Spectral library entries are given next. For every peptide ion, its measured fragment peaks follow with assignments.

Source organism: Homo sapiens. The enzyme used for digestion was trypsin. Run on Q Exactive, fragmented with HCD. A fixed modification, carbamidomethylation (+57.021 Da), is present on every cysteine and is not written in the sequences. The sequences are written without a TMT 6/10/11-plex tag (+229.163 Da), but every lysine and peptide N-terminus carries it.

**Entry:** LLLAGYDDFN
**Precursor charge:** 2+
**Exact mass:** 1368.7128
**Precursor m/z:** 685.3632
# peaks
120.081   100 imm(F)
133.043   2
133.061   28 y1+
136.076   47 imm(Y)
159.092   2
162.022   3
175.119   8
179.049   22
193.097   14 internal GY-CO
215.140   3
221.093   4 internal GY
230.170   57 whole tag
235.108   16
248.181   3
259.133   3
263.103   12 y2-NH3+
277.144   4
279.098   4 internal YD
280.129   5 y2+
286.010   2
292.132   3 internal AGY
314.114   3
315.260   21 a1+
331.219   3
336.119   5 internal GYD
342.250   2
343.255   59 b1+
344.214   4
359.029   12
376.277   16
394.124   4 internal YDD
428.344   11 a2+
455.335   3
456.339   91 b2+
473.254   4
491.283   13
523.344   4
541.429   11 a3+
558.343   3
569.423   72 b3+
586.341   16
612.465   4 a4+
629.386   4
638.350   12
640.461   53 b4+
697.482   61 b5+
713.896   2
765.619   3
767.394   27
814.451   41
822.499   2
832.548   4 a6+
860.541   4 b6+
900.532   3
901.538   9
921.469   3
947.484   12
975.572   10 b7+
981.818   3
1090.601   41 b8+
1170.373   3
1237.194   3
1263.311   4
1334.092   3
END
Probability: 0.99

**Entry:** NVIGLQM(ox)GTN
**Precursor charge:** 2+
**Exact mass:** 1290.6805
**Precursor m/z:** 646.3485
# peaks
120.081   2
133.061   20 y1+
136.076   6
141.066   5 internal GT-H2O
159.077   8 internal GT
167.081   2
171.113   4 internal IG
173.149   4
175.119   5
184.108   2
186.153   2
195.077   9
199.072   5
205.064   14 internal M(ox)G
212.103   2
216.098   7 y2-H2O+
217.082   4 y2-NH3+
224.103   2
230.170   35 whole tag
234.108   7 y2+
248.181   17
252.098   2
256.093   2
259.075   7
273.120   12 y3-H2O+
276.101   2 internal QM(ox)
299.172   2 internal GLQ
306.112   5 internal M(ox)GT
307.197   4
316.218   4 a1+
343.254   2
344.214   35 b1+
353.145   2
356.156   4
363.740   4
376.276   14
413.735   4
415.287   23 a2+
420.155   2 y4-H2O+
433.250   2
433.298   5
443.282   60 b2+
449.178   2
467.187   2
469.287   2
489.360   6
492.280   2
501.284   3
528.372   7 a3+
534.324   2
545.328   2
556.366   43 b3+
558.310   2
596.362   2 b4-NH3+
596.830   2
612.386   2
613.388   100 b4+
698.477   19 a5+
726.472   48 b5+
743.495   9
826.533   6 a6+
854.531   26 b6+
937.567   2 b7-CH4SO+
1001.568   2 b7+
END
Probability: 0.99